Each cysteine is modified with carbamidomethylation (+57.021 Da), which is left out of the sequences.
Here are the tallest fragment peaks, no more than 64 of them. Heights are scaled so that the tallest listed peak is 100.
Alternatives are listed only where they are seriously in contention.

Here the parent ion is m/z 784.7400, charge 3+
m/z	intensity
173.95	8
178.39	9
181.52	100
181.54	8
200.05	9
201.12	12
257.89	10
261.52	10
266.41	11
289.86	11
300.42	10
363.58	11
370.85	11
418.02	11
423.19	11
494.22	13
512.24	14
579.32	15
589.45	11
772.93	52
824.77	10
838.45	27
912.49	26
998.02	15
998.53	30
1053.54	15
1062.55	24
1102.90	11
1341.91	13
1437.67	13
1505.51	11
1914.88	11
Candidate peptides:
#1 EVETAFMPWLKEQAIGYLAR | strong, 90%
Elemental formula: C109H166N26O30S | Precursor mass error: -0.1 ppm | Explained intensity: 37%
Fragment assignments: 772.93 is y13^2+, 998.53 is y17^2+ M+1, 838.45 is y14^2+, 1062.55 is y18^2+, 579.32 is y5, 998.02 is y17^2+, 1053.54 is y18-H2O^2+, 512.24 is b5-H2O, 201.12 is a2

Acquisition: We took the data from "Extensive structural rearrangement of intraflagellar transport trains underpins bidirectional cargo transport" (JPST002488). The material is from Chlamydomonas reinhardtii. Proteolysis was carried out with trypsin. These spectra were measured on Orbitrap Eclipse.